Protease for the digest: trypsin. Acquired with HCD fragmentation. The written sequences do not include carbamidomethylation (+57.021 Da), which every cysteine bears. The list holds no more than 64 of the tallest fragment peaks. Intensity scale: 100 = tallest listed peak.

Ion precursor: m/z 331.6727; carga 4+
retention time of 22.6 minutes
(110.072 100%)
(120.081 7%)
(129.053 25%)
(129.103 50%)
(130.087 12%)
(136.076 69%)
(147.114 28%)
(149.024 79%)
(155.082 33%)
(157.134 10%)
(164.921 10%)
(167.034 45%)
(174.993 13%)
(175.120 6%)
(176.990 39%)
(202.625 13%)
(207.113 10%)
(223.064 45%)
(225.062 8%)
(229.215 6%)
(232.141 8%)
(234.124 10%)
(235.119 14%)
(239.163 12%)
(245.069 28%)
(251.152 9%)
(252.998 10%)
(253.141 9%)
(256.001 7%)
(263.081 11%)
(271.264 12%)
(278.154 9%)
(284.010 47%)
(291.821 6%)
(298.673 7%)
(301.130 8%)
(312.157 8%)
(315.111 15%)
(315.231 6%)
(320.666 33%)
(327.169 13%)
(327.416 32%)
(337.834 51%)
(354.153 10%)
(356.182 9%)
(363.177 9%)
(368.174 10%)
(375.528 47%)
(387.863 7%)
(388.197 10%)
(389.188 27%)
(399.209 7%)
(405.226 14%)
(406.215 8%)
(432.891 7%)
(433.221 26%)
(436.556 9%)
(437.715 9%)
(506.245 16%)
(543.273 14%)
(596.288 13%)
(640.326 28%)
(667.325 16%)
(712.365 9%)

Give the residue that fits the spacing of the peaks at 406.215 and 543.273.
The residue mass of histidine (H) is 137.059, which matches the gap of 137.058.

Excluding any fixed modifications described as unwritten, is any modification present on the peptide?
No, there is none to report.

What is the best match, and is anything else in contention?
QALHYAPHQMK
Certainty: high

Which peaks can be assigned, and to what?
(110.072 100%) [imm. H]
(120.081 7%) [?]
(129.053 25%) [?]
(129.103 50%) [y_1-H2O]
(130.087 12%) [y_1-NH3]
(136.076 69%) [imm. Y]
(147.114 28%) [y_1]
(149.024 79%) [?]
(155.082 33%) [?]
(157.134 10%) [?]
(164.921 10%) [?]
(167.034 45%) [?]
(174.993 13%) [?]
(175.120 6%) [?]
(176.990 39%) [?]
(202.625 13%) [?]
(207.113 10%) [?]
(223.064 45%) [?]
(225.062 8%) [?]
(229.215 6%) [?]
(232.141 8%) [?]
(234.124 10%) [?]
(235.119 14%) [internal PH]
(239.163 12%) [?]
(245.069 28%) [?]
(251.152 9%) [internal LH]
(252.998 10%) [?]
(253.141 9%) [?]
(256.001 7%) [?]
(263.081 11%) [?]
(271.264 12%) [?]
(278.154 9%) [y_2]
(284.010 47%) [?]
(291.821 6%) [?]
(298.673 7%) [?]
(301.130 8%) [internal HY]
(312.157 8%) [y_5-NH3²⁺]
(315.111 15%) [?]
(315.231 6%) [?]
(320.666 33%) [y_5²⁺]
(327.169 13%) [p-H2O⁴⁺]
(327.416 32%) [p-NH3⁴⁺]
(337.834 51%) [y_8³⁺]
(354.153 10%) [?]
(356.182 9%) [y_6²⁺]
(363.177 9%) [internal PHQ]
(368.174 10%) [?]
(375.528 47%) [y_9³⁺]
(387.863 7%) [?]
(388.197 10%) [?]
(389.188 27%) [y_3-NH3]
(399.209 7%) [y_10³⁺]
(405.226 14%) [?]
(406.215 8%) [y_3]
(432.891 7%) [?]
(433.221 26%) [b_4-NH3]
(436.556 9%) [?]
(437.715 9%) [y_7²⁺]
(506.245 16%) [y_8²⁺]
(543.273 14%) [y_4]
(596.288 13%) [b_5-NH3]
(640.326 28%) [y_5]
(667.325 16%) [b_6-NH3]
(712.365 9%) [?]

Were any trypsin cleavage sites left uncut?
Missed sites: 0.

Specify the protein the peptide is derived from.
Tetratricopeptide repeat protein 17 (TTC17, Q96AE7), residues 1040 to 1050.

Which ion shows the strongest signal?
Assignment for m/z 110.072: imm. H, i.e. the immonium ion of histidine.

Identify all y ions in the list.
y1, y2, y3, y4, y5, y6, y7, y8, y9 and y10.